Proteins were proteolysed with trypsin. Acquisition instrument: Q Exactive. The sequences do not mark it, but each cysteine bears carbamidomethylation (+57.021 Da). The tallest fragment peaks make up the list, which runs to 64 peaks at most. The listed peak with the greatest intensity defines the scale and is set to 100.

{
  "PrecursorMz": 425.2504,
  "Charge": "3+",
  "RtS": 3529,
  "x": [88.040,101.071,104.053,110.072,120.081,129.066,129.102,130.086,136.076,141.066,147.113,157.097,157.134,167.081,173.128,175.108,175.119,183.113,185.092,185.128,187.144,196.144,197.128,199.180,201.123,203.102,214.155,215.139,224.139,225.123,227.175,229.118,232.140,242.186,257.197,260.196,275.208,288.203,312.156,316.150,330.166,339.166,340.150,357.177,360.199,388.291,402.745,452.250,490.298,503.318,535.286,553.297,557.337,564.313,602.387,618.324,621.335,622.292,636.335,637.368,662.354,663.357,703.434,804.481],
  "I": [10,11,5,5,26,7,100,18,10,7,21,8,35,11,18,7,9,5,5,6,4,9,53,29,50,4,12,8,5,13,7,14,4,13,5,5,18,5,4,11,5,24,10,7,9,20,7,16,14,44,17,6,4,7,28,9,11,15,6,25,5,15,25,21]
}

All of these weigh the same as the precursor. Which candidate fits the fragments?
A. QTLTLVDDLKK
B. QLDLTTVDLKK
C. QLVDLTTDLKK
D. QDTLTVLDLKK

Answer: B
Series b and y, matched ions: 6 for A, 10 for B, 5 for C and 5 for D.

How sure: 99%
Matched peaks:
m/z 147.113: y(1)
m/z 275.208: y(2)
m/z 388.291: y(3)
m/z 503.318: y(4)
m/z 602.387: y(5)
m/z 703.434: y(6)
m/z 804.481: y(7)
m/z 402.745: y(7)^2
m/z 357.177: b(3)
m/z 564.313: b(10)^2
m/z 129.102: y(1)-H2O
m/z 130.086: y(1)-NH3
m/z 257.197: y(2)-H2O
m/z 224.139: b(2)-H2O
m/z 225.123: b(2)-NH3
m/z 339.166: b(3)-H2O
m/z 340.150: b(3)-NH3
m/z 452.250: b(4)-H2O
m/z 553.297: b(5)-H2O
m/z 101.071: a(1)
m/z 214.155: a(2)
m/z 637.368: parent^2
m/z 312.156: int(DLT-H2O)
m/z 316.150: int(TVD)
m/z 330.166: int(DLT)
m/z 88.040: immonium D